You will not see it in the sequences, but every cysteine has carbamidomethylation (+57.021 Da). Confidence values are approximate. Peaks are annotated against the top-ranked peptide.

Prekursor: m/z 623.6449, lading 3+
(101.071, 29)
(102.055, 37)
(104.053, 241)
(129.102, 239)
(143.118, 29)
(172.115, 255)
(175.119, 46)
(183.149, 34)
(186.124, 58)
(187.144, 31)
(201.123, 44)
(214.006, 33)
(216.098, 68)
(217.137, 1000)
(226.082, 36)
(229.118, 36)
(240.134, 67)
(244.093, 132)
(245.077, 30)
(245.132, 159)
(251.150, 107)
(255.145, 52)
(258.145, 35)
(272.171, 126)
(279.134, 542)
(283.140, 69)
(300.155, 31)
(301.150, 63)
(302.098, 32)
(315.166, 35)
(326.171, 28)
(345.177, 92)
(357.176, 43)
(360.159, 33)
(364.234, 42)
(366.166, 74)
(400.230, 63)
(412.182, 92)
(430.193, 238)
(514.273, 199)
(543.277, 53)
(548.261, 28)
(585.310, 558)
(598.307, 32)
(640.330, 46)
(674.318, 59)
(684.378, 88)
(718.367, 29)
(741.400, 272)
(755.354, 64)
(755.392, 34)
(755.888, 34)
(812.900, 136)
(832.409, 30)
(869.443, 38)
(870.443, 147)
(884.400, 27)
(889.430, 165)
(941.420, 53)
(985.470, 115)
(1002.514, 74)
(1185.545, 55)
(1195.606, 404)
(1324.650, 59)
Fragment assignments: {"y1": 175.119, "y2": 272.171, "y3": 400.230, "y4": 514.273, "y5": 585.310, "y6": 684.378, "y7": 741.400, "y8": 870.443, "y9": 985.470, "y11": 1195.606, "y11^2": 598.307, "y12": 1324.650, "y14^2": 755.392, "y15^2": 812.900, "y16^2": 869.443, "b2": 245.132, "b3": 360.159, "b6": 674.318, "b11": 1185.545, "y2-NH3": 255.145, "y13-NH3^2": 718.367, "a2": 217.137, "int GK": 186.124, "int ID-CO": 201.123, "int ID": 229.118, "int KE-H2O": 240.134, "int DE": 245.077, "int KE": 258.145, "int DGK": 301.150, "int DEG": 302.098, "int GKE": 315.166, "int PLD": 326.171, "int EGVA": 357.176, "int DGKE": 430.193, "imm(Q)": 101.071, "imm(E)": 102.055, "imm(M)": 104.053, "y14^2 iso1": 755.888}
Top candidate: MIDGKEPLDEGVANQPR
Est. probability: 99%
Mods: none; Elemental formula: C78H129N23O28S; Monoisotopic mass: 1867.9098 Da; Error: +1.6 ppm; Intensity explained: 66%; Bonds covered: 14 of 16; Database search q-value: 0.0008; Neutral mass: 1867.913 Da; Residues whose order the peaks leave open: G4-K5, P7-L8

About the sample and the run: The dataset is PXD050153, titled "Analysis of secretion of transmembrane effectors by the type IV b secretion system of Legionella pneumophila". Species: Legionella pneumophila. Sucrose gradient membrane fractionation into 12 fractions, optional 8 M urea extraction, SDS-PAGE, in-gel trypsin/chymotrypsin digestion; Easy-nLC 1200 reversed phase 57 or 87 min gradient, Q Exactive HF data-dependent HCD. Proteins were subjected to digestion with trypsin. The fragmentation method was HCD.